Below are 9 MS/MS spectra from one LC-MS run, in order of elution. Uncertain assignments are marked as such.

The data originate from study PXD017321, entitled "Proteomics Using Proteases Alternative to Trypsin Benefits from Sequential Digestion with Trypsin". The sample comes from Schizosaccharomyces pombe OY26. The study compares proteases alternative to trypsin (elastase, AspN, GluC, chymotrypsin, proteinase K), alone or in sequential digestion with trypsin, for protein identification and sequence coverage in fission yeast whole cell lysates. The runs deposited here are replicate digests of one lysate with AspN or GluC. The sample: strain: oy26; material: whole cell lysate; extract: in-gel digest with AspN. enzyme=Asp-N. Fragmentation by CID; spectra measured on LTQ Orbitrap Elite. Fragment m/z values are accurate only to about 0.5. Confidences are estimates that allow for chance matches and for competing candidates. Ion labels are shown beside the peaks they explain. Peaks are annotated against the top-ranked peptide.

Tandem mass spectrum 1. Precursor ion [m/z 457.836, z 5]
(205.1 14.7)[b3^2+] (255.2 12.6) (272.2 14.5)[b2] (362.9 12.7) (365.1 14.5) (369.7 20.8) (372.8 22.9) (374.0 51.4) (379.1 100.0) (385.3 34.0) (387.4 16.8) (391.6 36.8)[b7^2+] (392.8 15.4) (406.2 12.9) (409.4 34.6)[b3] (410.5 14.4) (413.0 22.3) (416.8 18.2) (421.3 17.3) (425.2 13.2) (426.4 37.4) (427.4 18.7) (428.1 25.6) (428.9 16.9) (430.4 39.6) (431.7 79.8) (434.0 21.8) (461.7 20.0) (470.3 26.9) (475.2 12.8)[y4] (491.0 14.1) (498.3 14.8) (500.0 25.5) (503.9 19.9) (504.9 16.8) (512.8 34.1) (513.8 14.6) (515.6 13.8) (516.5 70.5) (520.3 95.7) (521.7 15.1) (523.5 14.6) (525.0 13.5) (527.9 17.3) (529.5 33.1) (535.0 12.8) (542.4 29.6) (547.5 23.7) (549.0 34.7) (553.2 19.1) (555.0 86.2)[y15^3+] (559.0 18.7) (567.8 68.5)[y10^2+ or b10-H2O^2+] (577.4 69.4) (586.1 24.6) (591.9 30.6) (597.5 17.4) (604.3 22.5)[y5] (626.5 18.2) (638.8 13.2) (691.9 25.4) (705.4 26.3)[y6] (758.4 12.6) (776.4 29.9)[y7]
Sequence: DRHSQTGRVDTKKATERGWG (confidence 99%)
Neutral mass: 2284.144 Da

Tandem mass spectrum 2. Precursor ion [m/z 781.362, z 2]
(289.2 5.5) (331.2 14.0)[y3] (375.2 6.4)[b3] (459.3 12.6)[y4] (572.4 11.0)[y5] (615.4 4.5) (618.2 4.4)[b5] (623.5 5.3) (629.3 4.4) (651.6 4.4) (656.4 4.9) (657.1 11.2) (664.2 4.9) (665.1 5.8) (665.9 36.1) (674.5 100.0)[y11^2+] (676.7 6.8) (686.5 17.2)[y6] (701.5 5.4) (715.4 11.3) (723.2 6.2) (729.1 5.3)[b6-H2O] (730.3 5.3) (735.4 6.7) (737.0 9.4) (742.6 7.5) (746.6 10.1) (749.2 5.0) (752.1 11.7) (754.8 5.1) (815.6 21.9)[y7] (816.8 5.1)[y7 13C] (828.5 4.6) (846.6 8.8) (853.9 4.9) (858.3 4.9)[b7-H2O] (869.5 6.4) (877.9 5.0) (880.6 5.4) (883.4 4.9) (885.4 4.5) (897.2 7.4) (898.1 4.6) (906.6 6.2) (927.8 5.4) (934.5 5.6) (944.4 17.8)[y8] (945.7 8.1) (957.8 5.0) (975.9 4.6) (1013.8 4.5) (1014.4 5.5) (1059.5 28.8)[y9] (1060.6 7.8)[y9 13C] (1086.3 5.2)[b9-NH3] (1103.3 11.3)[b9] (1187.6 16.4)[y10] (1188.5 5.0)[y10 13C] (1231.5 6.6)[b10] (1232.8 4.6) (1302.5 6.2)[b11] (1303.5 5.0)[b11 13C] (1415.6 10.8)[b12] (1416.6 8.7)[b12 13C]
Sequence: DVC(cam)QDEENLQALK (confidence 99%)
Neutral mass: 1560.709 Da

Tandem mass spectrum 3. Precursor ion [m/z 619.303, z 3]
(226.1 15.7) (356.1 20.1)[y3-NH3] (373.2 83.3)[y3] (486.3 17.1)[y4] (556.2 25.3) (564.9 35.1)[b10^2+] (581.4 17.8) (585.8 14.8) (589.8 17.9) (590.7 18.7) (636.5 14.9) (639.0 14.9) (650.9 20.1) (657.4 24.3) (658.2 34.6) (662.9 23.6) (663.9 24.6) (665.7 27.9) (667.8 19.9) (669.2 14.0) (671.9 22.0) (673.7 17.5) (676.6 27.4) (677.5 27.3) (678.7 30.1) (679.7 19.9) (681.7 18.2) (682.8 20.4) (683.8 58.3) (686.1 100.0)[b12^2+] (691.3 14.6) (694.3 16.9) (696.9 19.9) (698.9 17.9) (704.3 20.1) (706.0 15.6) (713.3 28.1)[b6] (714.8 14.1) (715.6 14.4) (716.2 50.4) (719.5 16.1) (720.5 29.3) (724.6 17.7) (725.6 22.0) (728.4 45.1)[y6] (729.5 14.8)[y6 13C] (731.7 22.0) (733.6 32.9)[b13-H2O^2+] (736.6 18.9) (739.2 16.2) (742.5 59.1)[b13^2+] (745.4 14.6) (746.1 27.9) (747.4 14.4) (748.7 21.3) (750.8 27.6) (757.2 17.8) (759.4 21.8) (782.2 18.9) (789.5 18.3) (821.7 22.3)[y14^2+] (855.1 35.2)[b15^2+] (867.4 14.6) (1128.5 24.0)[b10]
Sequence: DVQKEIDNGEIEIPQE (confidence 90%)
Neutral mass: 1854.887 Da

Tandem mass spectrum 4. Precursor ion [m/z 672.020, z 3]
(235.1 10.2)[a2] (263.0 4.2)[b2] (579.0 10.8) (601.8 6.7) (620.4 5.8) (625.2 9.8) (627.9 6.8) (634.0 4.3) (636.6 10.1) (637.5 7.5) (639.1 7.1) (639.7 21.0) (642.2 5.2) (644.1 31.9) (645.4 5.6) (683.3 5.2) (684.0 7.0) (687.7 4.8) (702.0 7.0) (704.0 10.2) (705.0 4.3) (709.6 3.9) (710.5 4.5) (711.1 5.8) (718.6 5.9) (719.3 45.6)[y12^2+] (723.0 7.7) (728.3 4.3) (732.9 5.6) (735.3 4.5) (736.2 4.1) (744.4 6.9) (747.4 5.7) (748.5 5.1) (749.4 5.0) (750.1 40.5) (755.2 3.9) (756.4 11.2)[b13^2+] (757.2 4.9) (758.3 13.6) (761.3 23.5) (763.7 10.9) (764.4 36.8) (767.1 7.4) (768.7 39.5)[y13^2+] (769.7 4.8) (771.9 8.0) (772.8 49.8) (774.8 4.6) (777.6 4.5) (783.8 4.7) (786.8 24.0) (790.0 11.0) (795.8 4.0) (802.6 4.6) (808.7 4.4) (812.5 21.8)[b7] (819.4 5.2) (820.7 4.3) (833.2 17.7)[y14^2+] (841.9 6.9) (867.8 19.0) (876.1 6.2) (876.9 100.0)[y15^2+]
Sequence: DFSEVAYETVLEKVTRK (confidence 90%)
Neutral mass: 2013.038 Da

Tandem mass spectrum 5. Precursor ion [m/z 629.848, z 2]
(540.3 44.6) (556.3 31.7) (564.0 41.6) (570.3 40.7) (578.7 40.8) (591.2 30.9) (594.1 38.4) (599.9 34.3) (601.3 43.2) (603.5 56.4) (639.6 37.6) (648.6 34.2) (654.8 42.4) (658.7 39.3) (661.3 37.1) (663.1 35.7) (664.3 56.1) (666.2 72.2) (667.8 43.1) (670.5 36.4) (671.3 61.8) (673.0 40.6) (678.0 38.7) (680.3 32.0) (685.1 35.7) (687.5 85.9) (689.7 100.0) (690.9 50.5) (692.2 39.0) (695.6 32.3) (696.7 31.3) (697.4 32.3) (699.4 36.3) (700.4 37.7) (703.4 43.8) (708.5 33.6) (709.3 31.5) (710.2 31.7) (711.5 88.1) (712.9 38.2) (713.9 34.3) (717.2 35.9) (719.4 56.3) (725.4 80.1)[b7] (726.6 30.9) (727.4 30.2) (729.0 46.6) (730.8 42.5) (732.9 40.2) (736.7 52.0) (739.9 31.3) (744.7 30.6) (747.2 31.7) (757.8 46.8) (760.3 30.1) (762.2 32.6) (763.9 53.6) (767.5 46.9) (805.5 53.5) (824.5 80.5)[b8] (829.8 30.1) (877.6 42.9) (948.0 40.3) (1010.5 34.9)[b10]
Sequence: DGLVKVIVDAET (confidence 90%)
Neutral mass: 1257.681 Da

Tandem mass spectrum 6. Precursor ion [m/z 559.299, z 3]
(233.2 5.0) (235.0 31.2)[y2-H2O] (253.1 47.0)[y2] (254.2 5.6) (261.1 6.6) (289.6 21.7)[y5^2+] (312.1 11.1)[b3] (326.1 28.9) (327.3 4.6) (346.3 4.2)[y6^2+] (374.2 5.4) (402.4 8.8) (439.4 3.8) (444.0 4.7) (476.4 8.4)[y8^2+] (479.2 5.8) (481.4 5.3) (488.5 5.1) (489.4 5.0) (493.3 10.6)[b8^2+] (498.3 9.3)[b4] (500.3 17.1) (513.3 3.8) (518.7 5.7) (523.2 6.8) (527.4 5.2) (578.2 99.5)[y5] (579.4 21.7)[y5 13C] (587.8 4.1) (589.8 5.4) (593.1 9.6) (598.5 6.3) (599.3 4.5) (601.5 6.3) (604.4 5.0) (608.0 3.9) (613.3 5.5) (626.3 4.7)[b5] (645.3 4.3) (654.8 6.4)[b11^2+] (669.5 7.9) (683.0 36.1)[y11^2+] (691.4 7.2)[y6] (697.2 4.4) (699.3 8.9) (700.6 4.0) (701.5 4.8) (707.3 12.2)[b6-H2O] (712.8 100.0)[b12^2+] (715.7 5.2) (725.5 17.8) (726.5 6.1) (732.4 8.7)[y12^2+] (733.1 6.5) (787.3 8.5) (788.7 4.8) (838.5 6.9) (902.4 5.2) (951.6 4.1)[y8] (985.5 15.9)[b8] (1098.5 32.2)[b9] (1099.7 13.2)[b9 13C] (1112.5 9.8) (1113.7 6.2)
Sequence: DPVWKVPYLPLDPH (confidence 99%)
Neutral mass: 1674.875 Da

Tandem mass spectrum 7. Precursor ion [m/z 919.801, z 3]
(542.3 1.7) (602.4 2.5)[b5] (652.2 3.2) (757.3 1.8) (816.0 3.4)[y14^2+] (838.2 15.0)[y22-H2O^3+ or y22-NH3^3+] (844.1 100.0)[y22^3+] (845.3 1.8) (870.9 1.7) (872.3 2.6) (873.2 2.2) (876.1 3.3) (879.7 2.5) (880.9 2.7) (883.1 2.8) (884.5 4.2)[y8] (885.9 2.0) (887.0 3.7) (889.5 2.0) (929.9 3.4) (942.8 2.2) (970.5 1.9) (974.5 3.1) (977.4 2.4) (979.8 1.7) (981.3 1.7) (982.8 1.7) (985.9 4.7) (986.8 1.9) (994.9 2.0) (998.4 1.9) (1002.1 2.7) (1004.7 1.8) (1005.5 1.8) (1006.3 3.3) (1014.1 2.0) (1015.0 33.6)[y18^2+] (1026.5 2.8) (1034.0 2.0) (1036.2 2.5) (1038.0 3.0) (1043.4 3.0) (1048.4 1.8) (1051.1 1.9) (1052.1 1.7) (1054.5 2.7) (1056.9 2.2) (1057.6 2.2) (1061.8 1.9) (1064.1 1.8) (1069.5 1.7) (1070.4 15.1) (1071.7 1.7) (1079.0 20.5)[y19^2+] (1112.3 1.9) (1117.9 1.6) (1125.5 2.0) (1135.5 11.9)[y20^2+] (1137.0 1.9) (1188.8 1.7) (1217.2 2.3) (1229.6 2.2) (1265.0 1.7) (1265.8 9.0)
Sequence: DLPYLQGLNINTIRVYQVDNSANH (confidence 90%)
Neutral mass: 2756.381 Da

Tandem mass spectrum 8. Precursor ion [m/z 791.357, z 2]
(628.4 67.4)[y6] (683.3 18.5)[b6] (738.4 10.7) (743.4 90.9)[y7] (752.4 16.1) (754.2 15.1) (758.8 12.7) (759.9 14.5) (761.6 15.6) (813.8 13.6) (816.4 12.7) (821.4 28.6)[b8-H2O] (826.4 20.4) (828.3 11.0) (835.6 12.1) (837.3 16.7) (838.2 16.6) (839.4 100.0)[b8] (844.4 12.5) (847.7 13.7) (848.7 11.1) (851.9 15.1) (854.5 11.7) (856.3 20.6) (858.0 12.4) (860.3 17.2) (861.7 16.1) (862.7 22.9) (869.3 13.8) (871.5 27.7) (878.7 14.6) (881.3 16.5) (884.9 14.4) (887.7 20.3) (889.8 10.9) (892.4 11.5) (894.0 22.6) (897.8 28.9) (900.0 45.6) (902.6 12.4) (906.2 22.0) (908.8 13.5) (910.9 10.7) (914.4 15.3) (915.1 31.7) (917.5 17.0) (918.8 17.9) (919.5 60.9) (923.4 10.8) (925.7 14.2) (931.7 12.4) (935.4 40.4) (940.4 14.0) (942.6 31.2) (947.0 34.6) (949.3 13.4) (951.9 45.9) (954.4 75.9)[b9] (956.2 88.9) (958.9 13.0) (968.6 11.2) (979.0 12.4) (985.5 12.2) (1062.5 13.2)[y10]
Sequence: DAGEFYGVDPPTSNL (confidence 90%)
Neutral mass: 1580.699 Da

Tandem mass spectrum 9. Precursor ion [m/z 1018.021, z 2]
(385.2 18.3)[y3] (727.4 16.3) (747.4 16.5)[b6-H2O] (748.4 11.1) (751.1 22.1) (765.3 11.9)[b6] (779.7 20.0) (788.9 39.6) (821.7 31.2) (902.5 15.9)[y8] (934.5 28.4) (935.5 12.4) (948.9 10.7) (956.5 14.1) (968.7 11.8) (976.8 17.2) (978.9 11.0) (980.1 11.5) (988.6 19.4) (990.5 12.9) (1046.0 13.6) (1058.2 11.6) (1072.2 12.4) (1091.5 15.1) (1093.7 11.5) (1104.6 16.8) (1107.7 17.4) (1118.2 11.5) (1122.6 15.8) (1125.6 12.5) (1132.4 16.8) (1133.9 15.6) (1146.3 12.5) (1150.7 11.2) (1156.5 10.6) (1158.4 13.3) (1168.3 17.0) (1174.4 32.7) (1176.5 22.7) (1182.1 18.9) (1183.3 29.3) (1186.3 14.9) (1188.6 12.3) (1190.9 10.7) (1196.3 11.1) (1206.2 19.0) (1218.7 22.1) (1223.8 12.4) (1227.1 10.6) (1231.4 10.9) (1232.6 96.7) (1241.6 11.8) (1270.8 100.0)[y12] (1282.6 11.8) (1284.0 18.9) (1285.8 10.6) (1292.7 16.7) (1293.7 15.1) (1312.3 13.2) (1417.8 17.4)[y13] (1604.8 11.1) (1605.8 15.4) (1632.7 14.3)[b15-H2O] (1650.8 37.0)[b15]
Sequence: DC(cam)LQTFPSAISSIMVPLR (confidence 60%)
Neutral mass: 2034.027 Da